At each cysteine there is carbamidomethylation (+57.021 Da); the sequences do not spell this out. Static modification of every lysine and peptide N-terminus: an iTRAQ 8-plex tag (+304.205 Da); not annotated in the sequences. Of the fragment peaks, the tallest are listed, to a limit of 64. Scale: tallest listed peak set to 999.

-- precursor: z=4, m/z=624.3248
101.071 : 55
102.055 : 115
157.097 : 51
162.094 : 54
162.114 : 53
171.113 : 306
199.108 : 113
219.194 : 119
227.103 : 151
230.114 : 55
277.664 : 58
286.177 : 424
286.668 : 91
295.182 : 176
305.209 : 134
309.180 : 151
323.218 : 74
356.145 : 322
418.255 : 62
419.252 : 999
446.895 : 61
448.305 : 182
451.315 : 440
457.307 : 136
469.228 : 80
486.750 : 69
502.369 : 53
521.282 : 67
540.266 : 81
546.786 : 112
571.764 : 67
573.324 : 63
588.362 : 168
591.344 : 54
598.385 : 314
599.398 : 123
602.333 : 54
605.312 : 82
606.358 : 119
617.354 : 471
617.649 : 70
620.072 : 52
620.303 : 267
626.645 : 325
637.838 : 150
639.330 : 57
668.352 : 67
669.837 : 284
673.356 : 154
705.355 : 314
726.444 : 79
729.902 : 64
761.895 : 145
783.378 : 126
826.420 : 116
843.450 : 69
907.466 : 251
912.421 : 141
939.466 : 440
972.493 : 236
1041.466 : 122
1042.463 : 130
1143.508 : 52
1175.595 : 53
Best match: NPTPEELAVM[Oxidation]DEM[Oxidation]IHK
Probability: 99%
Modifications: oxidation on M10 and oxidation on M13
Precursor mass error: -0.2 ppm
Bond coverage: 9 of 15
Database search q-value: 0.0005
Protein match: Uncharacterized protein (PTTT1_LOCUS40245, A0A8J9SBK4)
Location: 69-84
Protein's organism: Phaeodactylum tricornutum
Observed mass: 2493.270 Da
Residues the ladder does not order: P2-T3, P4-E5, D11-H15
Ions assigned:
101.071 : 55 (none)
102.055 : 115 (E immonium)
157.097 : 51 (none)
162.094 : 54 (none)
162.114 : 53 (none)
171.113 : 306 (internal AV)
199.108 : 113 (internal PT)
219.194 : 119 (none)
227.103 : 151 (internal PE)
230.114 : 55 (none)
277.664 : 58 (none)
286.177 : 424 (y2-NH3++)
286.668 : 91 (none)
295.182 : 176 (none)
305.209 : 134 (none)
309.180 : 151 (none)
323.218 : 74 (none)
356.145 : 322 (internal PEE)
418.255 : 62 (none)
419.252 : 999 (b1)
446.895 : 61 (y8+++)
448.305 : 182 (none)
451.315 : 440 (y1)
457.307 : 136 (none)
469.228 : 80 (internal PEEL)
486.750 : 69 (none)
502.369 : 53 (none)
521.282 : 67 (none)
540.266 : 81 (internal PEELA)
546.786 : 112 (y6++)
571.764 : 67 (none)
573.324 : 63 (none)
588.362 : 168 (none)
591.344 : 54 (none)
598.385 : 314 (none)
599.398 : 123 (none)
602.333 : 54 (none)
605.312 : 82 (none)
606.358 : 119 (none)
617.354 : 471 (b3)
617.649 : 70 (none)
620.072 : 52 (precursor-NH3++++)
620.303 : 267 (y7++)
626.645 : 325 (y13+++)
637.838 : 150 (y8-CH4SO++)
639.330 : 57 (internal PEELAV)
668.352 : 67 (none)
669.837 : 284 (y8++)
673.356 : 154 (y9-CH4SO++)
705.355 : 314 (y9++)
726.444 : 79 (none)
729.902 : 64 (y10-CH4SO++)
761.895 : 145 (y10++)
783.378 : 126 (none)
826.420 : 116 (y11++)
843.450 : 69 (b5)
907.466 : 251 (y13-CH4SO++)
912.421 : 141 (none)
939.466 : 440 (y13++)
972.493 : 236 (b6)
1041.466 : 122 (none)
1042.463 : 130 (none)
1143.508 : 52 (none)
1175.595 : 53 (y7-CH4SO)

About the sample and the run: The sample is from Phaeodactylum tricornutum. Cleaved with trypsin. Instrument of acquisition: LTQ Orbitrap Velos.